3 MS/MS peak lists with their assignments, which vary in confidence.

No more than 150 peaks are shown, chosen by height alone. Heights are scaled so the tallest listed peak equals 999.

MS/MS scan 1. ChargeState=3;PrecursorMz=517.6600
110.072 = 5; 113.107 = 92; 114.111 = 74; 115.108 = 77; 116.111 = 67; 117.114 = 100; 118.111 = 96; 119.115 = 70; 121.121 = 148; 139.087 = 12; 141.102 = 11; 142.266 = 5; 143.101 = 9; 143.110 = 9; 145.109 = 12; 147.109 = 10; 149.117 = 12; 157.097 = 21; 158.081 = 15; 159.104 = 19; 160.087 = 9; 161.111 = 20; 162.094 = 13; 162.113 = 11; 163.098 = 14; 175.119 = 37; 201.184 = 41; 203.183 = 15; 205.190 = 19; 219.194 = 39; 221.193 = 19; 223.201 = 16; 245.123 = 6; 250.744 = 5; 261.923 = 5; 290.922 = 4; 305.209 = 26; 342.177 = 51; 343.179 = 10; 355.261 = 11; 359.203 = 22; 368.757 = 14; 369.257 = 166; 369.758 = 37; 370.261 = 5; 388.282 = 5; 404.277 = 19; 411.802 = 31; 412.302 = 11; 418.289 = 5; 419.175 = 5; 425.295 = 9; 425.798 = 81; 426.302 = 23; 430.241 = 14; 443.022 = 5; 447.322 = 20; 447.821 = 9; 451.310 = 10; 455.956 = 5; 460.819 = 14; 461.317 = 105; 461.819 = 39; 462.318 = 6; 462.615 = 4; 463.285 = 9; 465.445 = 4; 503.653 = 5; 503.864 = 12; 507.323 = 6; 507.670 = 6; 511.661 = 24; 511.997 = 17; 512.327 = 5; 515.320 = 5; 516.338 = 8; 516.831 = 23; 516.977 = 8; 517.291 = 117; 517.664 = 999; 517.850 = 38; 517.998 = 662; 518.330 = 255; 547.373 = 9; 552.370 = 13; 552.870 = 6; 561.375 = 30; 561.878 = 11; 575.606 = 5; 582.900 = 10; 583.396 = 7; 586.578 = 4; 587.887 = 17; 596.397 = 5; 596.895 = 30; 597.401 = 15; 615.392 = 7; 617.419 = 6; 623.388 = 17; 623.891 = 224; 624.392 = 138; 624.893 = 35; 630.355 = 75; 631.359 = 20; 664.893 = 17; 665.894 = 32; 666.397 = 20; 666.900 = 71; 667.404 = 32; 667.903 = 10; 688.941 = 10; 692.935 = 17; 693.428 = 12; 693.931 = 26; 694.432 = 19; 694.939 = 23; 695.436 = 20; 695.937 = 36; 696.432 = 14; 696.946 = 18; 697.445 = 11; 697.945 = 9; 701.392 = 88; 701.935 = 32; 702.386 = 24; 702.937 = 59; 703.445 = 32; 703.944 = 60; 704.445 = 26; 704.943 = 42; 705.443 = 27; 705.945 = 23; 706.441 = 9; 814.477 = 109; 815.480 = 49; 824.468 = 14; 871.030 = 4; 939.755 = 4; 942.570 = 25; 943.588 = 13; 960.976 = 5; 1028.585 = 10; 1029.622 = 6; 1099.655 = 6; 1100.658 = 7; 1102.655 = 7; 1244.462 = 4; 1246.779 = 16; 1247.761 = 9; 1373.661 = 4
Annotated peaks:
175.119 y1 +R
359.203 y3 +PS
430.241 y4 +A
630.355 y6 +LS
701.392 y7 +A
814.477 y8 +L
369.257 b1++ +[iTRAQ8plex]-K[iTRAQ8plex]
425.798 b2++ +L
461.317 b3++ +A
561.375 b5++ +LS
596.895 b6++ +A
688.941 b8++ +PS
245.123 y2-NH3
342.177 y3-NH3
552.370 b5-H2O++
587.887 b6-H2O++
511.661 parent-H2O+++
517.664 parent+++
305.209 whole tag
113.107 reporter
114.111 reporter
115.108 reporter
116.111 reporter
117.114 reporter
118.111 reporter
119.115 reporter
121.121 reporter
343.179 y3-NH3 isotope
369.758 b1++ isotope
370.261 b1++ 2nd isotope
426.302 b2++ isotope
461.819 b3++ isotope
462.318 b3++ 2nd isotope
511.997 parent-H2O+++ isotope
512.327 parent-H2O+++ 2nd isotope
517.998 parent+++ isotope
518.330 parent+++ 2nd isotope
552.870 b5-H2O++ isotope
561.878 b5++ isotope
597.401 b6++ isotope
631.359 y6 isotope
815.480 y8 isotope
First choice: [iTRAQ8plex]-K[iTRAQ8plex]LALSAPSR
Confidence: 50%
Measured neutral mass: 1549.958 Da

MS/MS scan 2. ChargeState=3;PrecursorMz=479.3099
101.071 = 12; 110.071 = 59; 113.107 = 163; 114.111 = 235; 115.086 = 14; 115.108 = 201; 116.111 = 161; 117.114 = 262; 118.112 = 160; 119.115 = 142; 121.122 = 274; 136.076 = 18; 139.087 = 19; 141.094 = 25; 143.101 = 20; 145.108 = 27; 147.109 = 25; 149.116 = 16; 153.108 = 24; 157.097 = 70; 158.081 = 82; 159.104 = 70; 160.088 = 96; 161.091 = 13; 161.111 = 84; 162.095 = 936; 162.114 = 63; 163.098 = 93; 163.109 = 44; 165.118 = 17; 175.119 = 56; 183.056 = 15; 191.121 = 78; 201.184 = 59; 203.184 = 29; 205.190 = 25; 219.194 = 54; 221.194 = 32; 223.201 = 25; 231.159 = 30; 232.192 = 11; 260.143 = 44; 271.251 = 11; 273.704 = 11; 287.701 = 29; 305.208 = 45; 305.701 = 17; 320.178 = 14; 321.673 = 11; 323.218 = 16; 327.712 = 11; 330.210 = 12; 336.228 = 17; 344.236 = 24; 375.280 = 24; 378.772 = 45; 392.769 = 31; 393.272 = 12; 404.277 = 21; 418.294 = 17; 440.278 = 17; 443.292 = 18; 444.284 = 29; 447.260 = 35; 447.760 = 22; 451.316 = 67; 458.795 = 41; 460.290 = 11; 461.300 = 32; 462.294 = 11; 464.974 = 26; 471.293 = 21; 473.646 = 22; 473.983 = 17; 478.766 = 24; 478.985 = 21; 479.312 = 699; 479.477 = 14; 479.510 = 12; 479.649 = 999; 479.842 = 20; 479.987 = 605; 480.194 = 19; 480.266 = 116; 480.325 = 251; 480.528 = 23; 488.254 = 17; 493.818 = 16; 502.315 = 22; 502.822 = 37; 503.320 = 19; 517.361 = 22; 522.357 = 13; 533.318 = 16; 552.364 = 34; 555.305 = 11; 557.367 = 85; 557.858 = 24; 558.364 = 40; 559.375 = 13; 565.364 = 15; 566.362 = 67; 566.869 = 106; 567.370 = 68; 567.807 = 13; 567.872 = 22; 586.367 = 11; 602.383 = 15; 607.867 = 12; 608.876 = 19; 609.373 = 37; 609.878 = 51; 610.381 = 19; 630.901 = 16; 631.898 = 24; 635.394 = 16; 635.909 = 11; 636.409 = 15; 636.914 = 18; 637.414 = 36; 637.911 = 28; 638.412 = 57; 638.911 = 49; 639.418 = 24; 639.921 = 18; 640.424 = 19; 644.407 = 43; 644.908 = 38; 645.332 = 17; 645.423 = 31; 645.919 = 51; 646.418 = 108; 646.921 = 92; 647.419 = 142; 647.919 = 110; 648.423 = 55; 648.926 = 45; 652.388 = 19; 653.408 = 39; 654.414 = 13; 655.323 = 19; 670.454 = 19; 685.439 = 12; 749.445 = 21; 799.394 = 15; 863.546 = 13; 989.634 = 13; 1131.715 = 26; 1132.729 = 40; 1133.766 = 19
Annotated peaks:
451.316 y1 +K[iTRAQ8plex]
565.364 y2 +N
652.388 y3 +S
749.445 y4 +P
404.277 b1 +[iTRAQ8plex]-V
517.361 b2 +L
305.208 whole tag
113.107 reporter
114.111 reporter
115.108 reporter
116.111 reporter
117.114 reporter
118.112 reporter
119.115 reporter
121.122 reporter
First choice: [iTRAQ8plex]-VLGLPSNK[iTRAQ8plex]
Confidence: 80%
Measured neutral mass: 1434.908 Da

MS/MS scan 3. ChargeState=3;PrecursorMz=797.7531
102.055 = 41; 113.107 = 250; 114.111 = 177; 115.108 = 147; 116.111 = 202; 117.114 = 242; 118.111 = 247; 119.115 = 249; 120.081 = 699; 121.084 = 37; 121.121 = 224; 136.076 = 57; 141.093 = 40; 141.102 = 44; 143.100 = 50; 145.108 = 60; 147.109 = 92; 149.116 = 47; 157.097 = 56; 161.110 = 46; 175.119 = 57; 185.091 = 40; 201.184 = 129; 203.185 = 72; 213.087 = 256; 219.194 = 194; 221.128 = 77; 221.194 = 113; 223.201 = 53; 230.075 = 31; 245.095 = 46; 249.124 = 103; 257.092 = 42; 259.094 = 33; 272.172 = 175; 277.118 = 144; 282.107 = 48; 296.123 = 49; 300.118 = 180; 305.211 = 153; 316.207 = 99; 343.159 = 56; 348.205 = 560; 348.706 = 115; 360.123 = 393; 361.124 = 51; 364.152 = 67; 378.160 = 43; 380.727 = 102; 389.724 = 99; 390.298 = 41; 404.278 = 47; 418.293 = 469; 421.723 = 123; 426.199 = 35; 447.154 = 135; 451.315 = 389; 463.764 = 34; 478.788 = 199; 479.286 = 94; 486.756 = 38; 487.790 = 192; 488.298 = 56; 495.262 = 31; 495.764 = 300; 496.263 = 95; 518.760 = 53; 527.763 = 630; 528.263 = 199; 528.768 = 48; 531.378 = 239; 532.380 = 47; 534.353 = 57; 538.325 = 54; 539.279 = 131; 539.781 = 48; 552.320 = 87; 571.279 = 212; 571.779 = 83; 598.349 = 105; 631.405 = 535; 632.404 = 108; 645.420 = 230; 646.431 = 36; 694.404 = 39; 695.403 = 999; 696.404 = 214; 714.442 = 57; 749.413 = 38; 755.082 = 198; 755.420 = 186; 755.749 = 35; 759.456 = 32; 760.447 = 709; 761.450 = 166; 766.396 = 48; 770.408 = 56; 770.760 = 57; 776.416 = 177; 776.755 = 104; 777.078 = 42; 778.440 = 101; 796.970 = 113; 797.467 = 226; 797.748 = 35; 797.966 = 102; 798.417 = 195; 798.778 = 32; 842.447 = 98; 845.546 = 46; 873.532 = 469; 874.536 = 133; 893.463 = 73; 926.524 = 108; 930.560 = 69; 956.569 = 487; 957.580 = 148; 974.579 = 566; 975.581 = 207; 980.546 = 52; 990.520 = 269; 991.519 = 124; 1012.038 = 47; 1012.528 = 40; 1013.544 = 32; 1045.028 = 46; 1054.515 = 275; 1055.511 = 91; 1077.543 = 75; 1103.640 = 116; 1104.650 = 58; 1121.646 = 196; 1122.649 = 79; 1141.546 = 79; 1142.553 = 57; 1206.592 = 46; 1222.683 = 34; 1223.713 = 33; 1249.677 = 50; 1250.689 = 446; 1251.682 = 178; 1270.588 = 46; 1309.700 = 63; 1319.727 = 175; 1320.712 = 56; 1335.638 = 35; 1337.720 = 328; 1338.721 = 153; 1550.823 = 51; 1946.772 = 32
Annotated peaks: no assignments
First choice: no peptide assigned
Measured neutral mass: 2390.237 Da

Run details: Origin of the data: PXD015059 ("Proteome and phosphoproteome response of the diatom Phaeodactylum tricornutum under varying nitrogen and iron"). The sample originates from Phaeodactylum tricornutum. Proteins were cut into peptides with trypsin. Acquisition instrument: LTQ Orbitrap Velos.